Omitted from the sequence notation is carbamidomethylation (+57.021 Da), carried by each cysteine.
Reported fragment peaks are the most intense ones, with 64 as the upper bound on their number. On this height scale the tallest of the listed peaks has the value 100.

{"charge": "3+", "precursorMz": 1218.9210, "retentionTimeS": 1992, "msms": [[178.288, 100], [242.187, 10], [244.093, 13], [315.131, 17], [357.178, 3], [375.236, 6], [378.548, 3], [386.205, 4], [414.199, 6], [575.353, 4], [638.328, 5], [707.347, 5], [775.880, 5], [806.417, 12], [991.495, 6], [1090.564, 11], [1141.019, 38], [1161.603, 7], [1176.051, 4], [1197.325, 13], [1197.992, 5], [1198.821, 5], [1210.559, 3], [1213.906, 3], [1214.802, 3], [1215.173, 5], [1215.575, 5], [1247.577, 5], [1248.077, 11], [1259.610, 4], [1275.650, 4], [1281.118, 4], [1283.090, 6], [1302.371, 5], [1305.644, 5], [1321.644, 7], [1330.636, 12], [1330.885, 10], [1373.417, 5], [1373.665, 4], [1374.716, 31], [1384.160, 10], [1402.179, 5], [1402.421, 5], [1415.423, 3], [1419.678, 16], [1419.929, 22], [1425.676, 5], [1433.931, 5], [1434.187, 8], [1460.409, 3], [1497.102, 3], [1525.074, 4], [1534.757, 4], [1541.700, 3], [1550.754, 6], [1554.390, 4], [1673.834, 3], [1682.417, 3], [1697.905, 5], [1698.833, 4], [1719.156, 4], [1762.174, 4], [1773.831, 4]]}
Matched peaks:
- internal EAN, 315.131
- y3, 375.236
- internal GVTQ, 386.205
- y5, 575.353
- b14^2, 638.328
- b7, 707.347
- y14^2, 775.880
- b8, 806.417
- b10, 991.495
- b11, 1090.564
- y21^2, 1141.019
- b12, 1161.603
- y23-NH3^2, 1210.559
- y24-CH4SO^2, 1215.575
- y24^2, 1247.577
- y24^2 isotope, 1248.077
- b14, 1275.650
- y25^2, 1283.090
- y12, 1321.644
- b15, 1374.716
- y14, 1550.754
- b18, 1673.834
Peptide candidates:
* ALHEANAVGQVAGGVPAMCDGVTQGQDGM[+15.9949]ELSLLSR (prob. 85%)
* ALHEANAVGQVAGGVPAM[+15.9949]CDGVTQGQDGMELSLLSR (prob. 5%)
Mods: oxidation on M29 | Formula: C150H248N46O54S3 | Explained intensity: 36% | Protein: Phosphogluconate dehydratase (edd, P0ADF7) | Location: 94-129 | Species: Escherichia coli | Residues the ladder does not order: A1-A7, G9-Q10, P16-M18, C19-V22, T23-Q24, G25-L31, S32-L33, L34-R36

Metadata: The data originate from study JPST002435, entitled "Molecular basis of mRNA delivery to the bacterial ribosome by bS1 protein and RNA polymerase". The sample was obtained from Escherichia coli. The sample: fraction: peptide SEC fraction 5. enzyme=trypsin. Acquired on Orbitrap Fusion Lumos with HCD.